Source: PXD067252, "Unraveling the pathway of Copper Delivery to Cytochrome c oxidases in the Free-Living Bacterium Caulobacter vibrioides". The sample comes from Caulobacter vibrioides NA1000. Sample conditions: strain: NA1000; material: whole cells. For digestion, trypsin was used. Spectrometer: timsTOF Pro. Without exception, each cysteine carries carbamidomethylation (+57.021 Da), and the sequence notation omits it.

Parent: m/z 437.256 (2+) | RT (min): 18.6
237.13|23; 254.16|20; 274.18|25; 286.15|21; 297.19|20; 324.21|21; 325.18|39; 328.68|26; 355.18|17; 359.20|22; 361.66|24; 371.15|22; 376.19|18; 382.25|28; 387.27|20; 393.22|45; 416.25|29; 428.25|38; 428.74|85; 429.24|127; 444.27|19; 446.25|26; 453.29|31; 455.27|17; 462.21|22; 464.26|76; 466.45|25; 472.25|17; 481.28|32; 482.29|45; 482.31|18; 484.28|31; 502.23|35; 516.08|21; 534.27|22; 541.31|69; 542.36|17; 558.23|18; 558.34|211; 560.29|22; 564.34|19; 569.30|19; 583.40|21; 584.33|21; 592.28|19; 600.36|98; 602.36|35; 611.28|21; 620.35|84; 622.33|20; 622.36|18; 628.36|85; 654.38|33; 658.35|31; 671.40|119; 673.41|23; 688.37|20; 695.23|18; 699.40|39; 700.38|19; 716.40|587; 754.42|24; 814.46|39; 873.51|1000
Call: RPGVAFAR [0.90]
Molecular formula: C39H64N14O9
Intensity explained: 45%
Backbone bonds with an ion: 6 of 7
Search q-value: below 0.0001
Source protein: Holdfast glycosyl transferase family 2 protein HfsL (hfsL, A0A0H3C8V6)
Precursor neutral mass: 872.497 Da
Annotated peaks: 873.51 p; 600.36 a6; 428.74 p-NH3²⁺; 628.36 b6; 620.35 y6; 464.26 y4; 393.22 y3; 699.40 b7; 428.25 p-H2O²⁺; 481.28 b5; 453.29 a5; 446.25 y4-H2O; 237.13 b2-NH3; 359.20 y7²⁺; 254.16 b2; 700.38 y7-NH3